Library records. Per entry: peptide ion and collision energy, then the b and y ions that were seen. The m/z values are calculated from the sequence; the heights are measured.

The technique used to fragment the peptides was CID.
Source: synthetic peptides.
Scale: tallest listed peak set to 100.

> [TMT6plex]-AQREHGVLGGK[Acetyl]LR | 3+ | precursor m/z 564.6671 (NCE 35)
"175.119","8" y1
"286.679","2" y5++
"288.203","3" y2
"293.187","13" b3++
"301.207","7" b1
"343.221","12" y6++
"357.708","14" b4++
"426.238","20" b5++
"429.266","8" b2
"454.749","34" b6++
"458.309","3" y3
"489.796","6" y9++
"504.283","50" b7++
"515.330","11" y4
"554.317","10" y10++
"572.352","44" y5
"585.367","4" b3
"589.336","13" b9++
"617.846","22" b10++
"632.368","5" y11++
"685.436","71" y6
"696.397","8" y12++
"702.899","100" b11++
"714.410","4" b4
"759.441","39" b12++
"784.504","18" y7
"841.525","41" y8
"851.469","3" b5
"978.584","17" y9
"1007.558","2" b7
"1107.627","5" y10
"1234.685","2" b10

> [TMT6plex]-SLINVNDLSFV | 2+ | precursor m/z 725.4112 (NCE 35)
"265.155","36" y2
"352.187","27" y3
"543.370","36" b3
"580.298","9" y5
"694.341","36" y6
"756.482","36" b5
"793.409","36" y7
"870.525","18" b6
"907.452","27" y8
"985.552","18" b7
"1098.636","73" b8
"1185.668","100" b9

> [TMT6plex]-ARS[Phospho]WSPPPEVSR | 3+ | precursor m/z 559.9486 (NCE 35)
"175.119","2" y1
"229.158","3" b2++
"262.151","2" y2
"294.161","2" y5++
"301.207","2" b1
"312.657","7" b3++
"342.687","6" y6++
"361.219","4" y3
"391.214","32" y7++
"405.697","1" b4++
"434.730","3" y8++
"449.213","29" b5++
"457.308","2" b2
"490.262","3" y4
"497.739","10" b6++
"527.769","100" y9++
"546.265","5" b7++
"587.315","5" y5
"594.792","1" b8++
"611.269","1" y10++
"659.313","4" b9++
"684.367","6" y6
"708.847","2" b10++
"752.363","4" b11++
"781.420","77" y7
"868.452","4" y8
"897.418","4" b5
"1054.532","2" y9

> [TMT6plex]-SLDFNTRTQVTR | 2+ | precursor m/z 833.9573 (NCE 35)
"276.167","27" y2
"317.202","3" b1
"375.235","1" y3
"430.286","9" b2
"503.294","3" y4
"545.313","100" b3
"561.804","85" y9++
"604.341","18" y5
"619.318","7" y10++
"646.843","4" b9++
"675.860","7" y11++
"692.382","4" b4
"696.378","9" b10++
"746.901","21" b11++
"760.442","1" y6
"806.425","12" b5
"861.490","1" y7
"907.472","3" b6
"975.533","3" y8
"1063.573","12" b7
"1122.601","61" y9
"1164.621","3" b8
"1292.680","1" b9
"1391.748","37" b10
"1492.796","16" b11

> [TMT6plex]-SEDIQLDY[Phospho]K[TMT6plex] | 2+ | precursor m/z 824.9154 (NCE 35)
"317.202","4" b1
"376.276","7" y1
"446.245","12" b2
"561.272","100" b3
"619.305","79" y2
"674.356","27" b4
"734.332","16" y3
"802.414","36" b5
"847.416","23" y4
"915.498","16" b6
"1030.525","94" b7
"1088.559","81" y6
"1203.586","16" y7
"1273.555","8" b8
"1332.629","1" y8

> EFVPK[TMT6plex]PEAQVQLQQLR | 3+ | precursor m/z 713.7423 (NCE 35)
"277.118","4" b2
"288.203","2" y2
"376.187","9" b3
"416.262","6" y3
"442.769","2" y7++
"473.239","1" b4
"506.799","1" y8++
"528.800","1" b7++
"542.317","1" y9++
"544.320","10" y4
"564.319","2" b8++
"606.838","1" y10++
"628.348","7" b9++
"655.365","19" y11++
"657.404","10" y5
"677.882","11" b10++
"741.911","1" b11++
"785.463","17" y6
"798.453","4" b12++
"830.497","5" b5
"833.994","3" y12++
"862.483","3" b13++
"882.520","100" y13++
"884.531","10" y7
"926.512","3" b14++
"927.550","2" b6
"932.054","7" y14++
"983.054","4" b15++
"1012.590","3" y8
"1083.627","5" y9
"1309.722","4" y11

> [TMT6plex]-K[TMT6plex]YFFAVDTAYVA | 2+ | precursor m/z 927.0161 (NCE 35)
"587.428","2" b1
"607.871","8" b6++
"665.384","48" b7++
"715.908","22" b8++
"738.367","2" y7
"750.491","6" b2
"751.426","100" b9++
"809.404","1" y8
"832.958","87" b10++
"882.492","55" b11++
"897.560","3" b3
"1044.628","2" b4
"1115.665","3" b5
"1214.734","5" b6
"1329.761","3" b7
"1430.808","1" b8
"1501.846","2" b9